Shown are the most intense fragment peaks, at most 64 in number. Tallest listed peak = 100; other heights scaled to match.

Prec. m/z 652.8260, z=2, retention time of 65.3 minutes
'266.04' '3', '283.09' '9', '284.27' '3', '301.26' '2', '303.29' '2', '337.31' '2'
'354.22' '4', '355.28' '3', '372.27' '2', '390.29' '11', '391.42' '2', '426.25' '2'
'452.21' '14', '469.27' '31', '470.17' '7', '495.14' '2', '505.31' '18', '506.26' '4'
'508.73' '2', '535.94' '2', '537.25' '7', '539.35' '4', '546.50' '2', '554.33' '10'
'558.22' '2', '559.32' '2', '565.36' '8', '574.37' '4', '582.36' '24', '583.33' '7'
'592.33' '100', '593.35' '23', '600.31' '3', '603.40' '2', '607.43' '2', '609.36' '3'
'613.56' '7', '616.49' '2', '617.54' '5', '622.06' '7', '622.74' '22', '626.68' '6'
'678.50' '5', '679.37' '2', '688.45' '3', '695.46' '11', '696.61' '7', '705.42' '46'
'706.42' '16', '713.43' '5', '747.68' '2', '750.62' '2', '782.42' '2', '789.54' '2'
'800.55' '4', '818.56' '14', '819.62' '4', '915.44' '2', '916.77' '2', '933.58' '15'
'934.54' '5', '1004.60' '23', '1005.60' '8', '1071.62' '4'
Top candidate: EK(carb)ADLLSDSQR
Estimated confidence: probable
Mods: carbamylation on K2 | Calculated monoisotopic mass: 1303.6368 Da | Mass error: +0.5 ppm | Matched intensity: 70% | Cleavages seen: 8 of 10 | Protein: Mitochondrial ATP synthase (LOC543158, A0A3B6QAJ9) | Precursor neutral mass: 1303.637 Da
Assignments:
303.29	y2
390.29	y3
505.31	y4
592.33	y5
705.42	y6
818.56	y7
933.58	y8
1004.60	y9
301.26	b2
600.31	b5
713.43	b6
574.37	y5-H2O
688.45	y6-NH3
283.09	b2-H2O
354.22	b3-H2O
469.27	b4-H2O
582.36	b5-H2O
695.46	b6-H2O
782.42	b7-H2O
391.42	y3 isotope
506.26	y4 isotope
593.35	y5 isotope
706.42	y6 isotope
819.62	y7 isotope
934.54	y8 isotope
1005.60	y9 isotope

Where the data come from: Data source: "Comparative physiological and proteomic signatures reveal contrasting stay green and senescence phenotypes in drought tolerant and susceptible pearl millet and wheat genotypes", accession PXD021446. The study covers Triticum aestivum and [Pennisetum] glaucum subsp. monodii. Comparative physiological and proteomic study of drought stress responses in drought-tolerant and susceptible genotypes of pearl millet (843-22B, ICTP8203) and wheat (White Fife, TRI 5630). Roots, leaves and seeds were collected from well-watered control and drought-stressed plants with four biological replicates per condition to define stay-green and senescence proteome signatures. Conditions of this sample: extract: total protein, SDS-PAGE pre-fractionated, in-gel tryptic digest. Proteins were subjected to digestion with trypsin. Instrument used: LTQ Orbitrap Elite. Fragmentation used: CID. The fragment scans are low resolution (about ±0.5 m/z).